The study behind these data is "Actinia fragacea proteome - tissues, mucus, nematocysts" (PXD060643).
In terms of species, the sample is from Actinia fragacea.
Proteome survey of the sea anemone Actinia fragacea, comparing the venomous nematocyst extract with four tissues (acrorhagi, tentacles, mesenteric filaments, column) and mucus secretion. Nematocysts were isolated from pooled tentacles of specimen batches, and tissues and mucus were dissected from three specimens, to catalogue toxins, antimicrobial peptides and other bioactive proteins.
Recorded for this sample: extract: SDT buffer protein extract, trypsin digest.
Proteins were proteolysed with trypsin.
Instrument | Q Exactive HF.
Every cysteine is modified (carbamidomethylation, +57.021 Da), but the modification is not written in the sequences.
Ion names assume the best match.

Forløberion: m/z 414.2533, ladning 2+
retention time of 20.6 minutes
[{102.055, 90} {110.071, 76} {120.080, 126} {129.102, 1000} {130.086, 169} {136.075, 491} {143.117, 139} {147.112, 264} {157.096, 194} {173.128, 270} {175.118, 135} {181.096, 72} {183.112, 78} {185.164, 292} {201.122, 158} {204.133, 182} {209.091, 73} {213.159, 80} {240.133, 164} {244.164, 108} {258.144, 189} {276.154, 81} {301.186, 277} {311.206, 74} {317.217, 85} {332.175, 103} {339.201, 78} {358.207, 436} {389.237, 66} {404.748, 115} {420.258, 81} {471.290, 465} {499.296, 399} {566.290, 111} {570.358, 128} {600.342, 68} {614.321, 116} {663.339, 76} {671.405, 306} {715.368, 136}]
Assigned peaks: a2 (129.102); y5 (471.290); y4 (358.207); y7 (671.405); int. VI-CO (185.164); y3 (301.186); int. VT-CO (173.128); y1 (147.112); b2 (157.096); b3 (258.144); y2 (204.133); y1-NH3 (130.086); b3-H2O (240.133); int. VT (201.122); y6 (570.358); int. VI (213.159); b4-H2O (339.201); int. VT-H2O (183.112)
Peptide: GVTVIGPGK
Conf.: secure
Modifications: none
Molecular formula: C37H66N10O11
Precursor error: +1.0 ppm
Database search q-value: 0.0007
Protein: Filamin-A-like (LOC116305872, A0A6P8IWE9)
Neutral mass: 826.492 Da
Order not shown by the fragments: G1-V2